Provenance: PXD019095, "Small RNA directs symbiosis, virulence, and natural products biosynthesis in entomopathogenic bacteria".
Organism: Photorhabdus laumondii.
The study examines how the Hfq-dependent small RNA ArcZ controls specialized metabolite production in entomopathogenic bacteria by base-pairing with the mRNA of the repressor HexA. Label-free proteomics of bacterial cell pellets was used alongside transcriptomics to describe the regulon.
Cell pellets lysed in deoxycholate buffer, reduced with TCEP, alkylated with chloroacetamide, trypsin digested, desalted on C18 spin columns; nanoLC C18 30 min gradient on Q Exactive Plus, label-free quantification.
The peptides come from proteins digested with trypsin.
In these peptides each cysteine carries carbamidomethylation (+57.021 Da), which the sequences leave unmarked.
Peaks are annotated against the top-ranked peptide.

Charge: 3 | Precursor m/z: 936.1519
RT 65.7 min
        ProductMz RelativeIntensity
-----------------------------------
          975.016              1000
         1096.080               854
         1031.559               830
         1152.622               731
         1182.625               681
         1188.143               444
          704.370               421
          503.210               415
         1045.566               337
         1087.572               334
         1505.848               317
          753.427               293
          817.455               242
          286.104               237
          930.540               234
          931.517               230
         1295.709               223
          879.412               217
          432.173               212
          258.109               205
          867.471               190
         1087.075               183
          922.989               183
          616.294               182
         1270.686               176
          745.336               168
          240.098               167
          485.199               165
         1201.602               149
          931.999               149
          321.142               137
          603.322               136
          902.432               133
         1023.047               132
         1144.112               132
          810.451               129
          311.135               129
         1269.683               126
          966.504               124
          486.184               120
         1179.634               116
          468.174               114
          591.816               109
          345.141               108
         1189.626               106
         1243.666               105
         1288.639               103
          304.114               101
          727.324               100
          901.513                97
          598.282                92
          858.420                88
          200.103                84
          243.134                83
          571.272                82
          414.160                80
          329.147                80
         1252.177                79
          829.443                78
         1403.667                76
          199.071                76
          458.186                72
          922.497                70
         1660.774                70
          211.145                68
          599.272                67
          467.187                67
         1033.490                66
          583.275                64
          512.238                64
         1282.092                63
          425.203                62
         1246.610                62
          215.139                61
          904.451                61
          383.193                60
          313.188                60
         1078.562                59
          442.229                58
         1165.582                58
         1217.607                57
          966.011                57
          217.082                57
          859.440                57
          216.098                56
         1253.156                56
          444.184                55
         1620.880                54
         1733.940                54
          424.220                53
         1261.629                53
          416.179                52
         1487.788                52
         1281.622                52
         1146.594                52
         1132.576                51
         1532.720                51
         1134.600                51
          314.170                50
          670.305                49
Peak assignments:
603.322 → y5
704.370 → y6 +T
817.455 → y7 +I
930.540 → y8 +L
1045.566 → y9 +D
1182.625 → y10 +H
591.816 → y10 2+
1295.709 → y11 +L
1505.848 → y13 +PL
753.427 → y13 2+
810.451 → y14 2+ +N
1733.940 → y15 +N
867.471 → y15 2+
975.016 → y17 2+ +SQ
1031.559 → y18 2+ +L
1096.080 → y19 2+ +E
1152.622 → y20 2+ +L
1188.143 → y21 2+ +A
1252.177 → y22 2+ +Q
304.114 → b3 +SSE
432.173 → b4 +Q
503.210 → b5 +A
616.294 → b6 +L
745.336 → b7 +E
858.420 → b8 +L
922.497 → y16-H2O 2+
922.989 → y16-NH3 2+
966.011 → y17-H2O 2+
966.504 → y17-NH3 2+
1023.047 → y18-NH3 2+
1087.075 → y19-H2O 2+
1087.572 → y19-NH3 2+
1144.112 → y20-NH3 2+
1179.634 → y21-NH3 2+
1243.666 → y22-NH3 2+
286.104 → b3-H2O
414.160 → b4-H2O
485.199 → b5-H2O
486.184 → b5-NH3
598.282 → b6-H2O
599.272 → b6-NH3
727.324 → b7-H2O
199.071 → int. SE-H2O
200.103 → int. QA
215.139 → int. IT
216.098 → int. SQ
217.082 → int. SE
240.098 → int. EQ-H2O
243.134 → int. LE
258.109 → int. EQ
311.135 → int. EQA-H2O
313.188 → int. QAL
314.170 → int. ALE
329.147 → int. EQA
345.141 → int. SEQ
416.179 → int. SEQA
442.229 → int. EQAL
444.184 → int. SQNN
Best candidate: SSEQALELSQNNPLLHDLITSNNLR (0.99)
Mods: none
Calculated monoisotopic mass: 2805.4257 Da
Intensity explained: 77%
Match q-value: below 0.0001
Protein: Membrane-targeted effector domain-containing toxin (GPY51_03725, A0A6L9JFH8)
Protein positions: 25-49
Residues whose order the peaks leave open: S1-E3, S9-Q10, P13-L14, S21-R25
Probably mixed in: LPGAEDSPEQMWEILR, charge 2, m/z 935.95; its peaks: b2 211.145, b6 583.275, b7 670.305, y9 1201.602, y10 1288.639, y11 1403.667, y12 1532.720, y14 1660.774